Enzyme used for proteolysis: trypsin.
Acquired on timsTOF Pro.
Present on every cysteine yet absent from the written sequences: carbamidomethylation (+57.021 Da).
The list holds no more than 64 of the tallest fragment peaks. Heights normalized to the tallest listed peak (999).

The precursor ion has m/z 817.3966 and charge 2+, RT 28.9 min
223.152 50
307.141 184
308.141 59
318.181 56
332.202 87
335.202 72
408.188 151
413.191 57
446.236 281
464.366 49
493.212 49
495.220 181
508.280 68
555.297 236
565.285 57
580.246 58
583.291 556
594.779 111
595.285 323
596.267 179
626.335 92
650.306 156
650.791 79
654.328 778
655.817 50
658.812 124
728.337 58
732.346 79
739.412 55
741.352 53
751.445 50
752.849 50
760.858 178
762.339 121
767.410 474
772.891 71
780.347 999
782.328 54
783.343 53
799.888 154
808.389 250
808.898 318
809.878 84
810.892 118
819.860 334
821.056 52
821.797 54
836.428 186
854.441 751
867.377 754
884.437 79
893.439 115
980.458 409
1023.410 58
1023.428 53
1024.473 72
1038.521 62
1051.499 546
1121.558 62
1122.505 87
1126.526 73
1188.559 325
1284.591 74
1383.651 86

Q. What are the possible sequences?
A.
1. LGFQHALSPSTSTCK - 0.99

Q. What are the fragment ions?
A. {"307.14": "y2", "318.18": "b3", "408.19": "y3", "413.19": "FQH internal", "446.24": "b4", "495.22": "y4", "555.30": "a5", "565.29": "b5-H2O", "583.29": "b5", "594.78": "y11^2", "596.27": "y5", "626.34": "a6", "650.31": "y12-NH3^2", "654.33": "b6", "655.82": "b13-NH3^2", "658.81": "y12^2", "732.35": "y13^2", "760.86": "y14^2", "762.34": "y7-H2O", "767.41": "b7", "780.35": "y7", "808.39": "p-H2O^2", "808.90": "p-H2O^2 iso1", "836.43": "b8-H2O", "854.44": "b8", "867.38": "y8", "980.46": "y9", "1038.52": "b10", "1051.50": "y10", "1121.56": "b11-H2O", "1188.56": "y11"}

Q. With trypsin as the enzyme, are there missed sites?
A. None present.

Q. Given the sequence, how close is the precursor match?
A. By calculation the m/z is 817.4038, which means an error of -8.8 ppm.